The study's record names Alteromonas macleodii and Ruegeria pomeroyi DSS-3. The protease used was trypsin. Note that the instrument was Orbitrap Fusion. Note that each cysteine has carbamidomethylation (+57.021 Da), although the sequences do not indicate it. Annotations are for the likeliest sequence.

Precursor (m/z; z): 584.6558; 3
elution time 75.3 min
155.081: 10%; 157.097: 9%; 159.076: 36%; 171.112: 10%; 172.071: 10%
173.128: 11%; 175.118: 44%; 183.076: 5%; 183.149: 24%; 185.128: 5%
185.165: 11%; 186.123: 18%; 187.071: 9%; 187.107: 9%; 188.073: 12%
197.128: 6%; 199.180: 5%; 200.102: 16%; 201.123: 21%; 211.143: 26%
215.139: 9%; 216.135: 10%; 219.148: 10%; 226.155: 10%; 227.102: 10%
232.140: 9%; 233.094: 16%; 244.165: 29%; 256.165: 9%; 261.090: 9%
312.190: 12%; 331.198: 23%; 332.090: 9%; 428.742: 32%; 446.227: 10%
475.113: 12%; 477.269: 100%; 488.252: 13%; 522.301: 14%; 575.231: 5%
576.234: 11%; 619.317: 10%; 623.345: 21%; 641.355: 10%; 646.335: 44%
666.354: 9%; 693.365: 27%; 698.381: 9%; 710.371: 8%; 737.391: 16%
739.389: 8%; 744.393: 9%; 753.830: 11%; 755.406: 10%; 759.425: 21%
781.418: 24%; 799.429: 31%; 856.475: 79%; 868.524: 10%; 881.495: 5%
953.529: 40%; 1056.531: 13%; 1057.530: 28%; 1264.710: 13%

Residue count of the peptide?
Length: 18 residues.

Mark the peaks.
y2: 244.165
y3: 331.198
y4: 446.227
y6: 646.335
y7: 759.425
y8: 856.475
y8^2: 428.742
y9: 953.529
y9^2: 477.269
y12: 1264.710
b2: 159.076
b8: 698.381
b9: 799.429
y2-H2O: 226.155
y3-H2O^2: 157.097
b9-H2O: 781.418
int IS-CO: 173.128
int PL-CO: 183.149
int GK: 186.123
int LT-H2O: 197.128
int IS: 201.123
int PL: 211.143
int LT: 215.139
int PLT: 312.190

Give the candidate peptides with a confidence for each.
TGSGGKPLTPPISLDSPK - 0.99

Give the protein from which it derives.
Poly(3-hydroxyalkanoate) polymerase family protein (SPO0112, Q5LWS0, Ruegeria pomeroyi), residues 19 to 36.

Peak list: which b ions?
b2, b8 and b9.

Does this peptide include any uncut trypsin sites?
None present.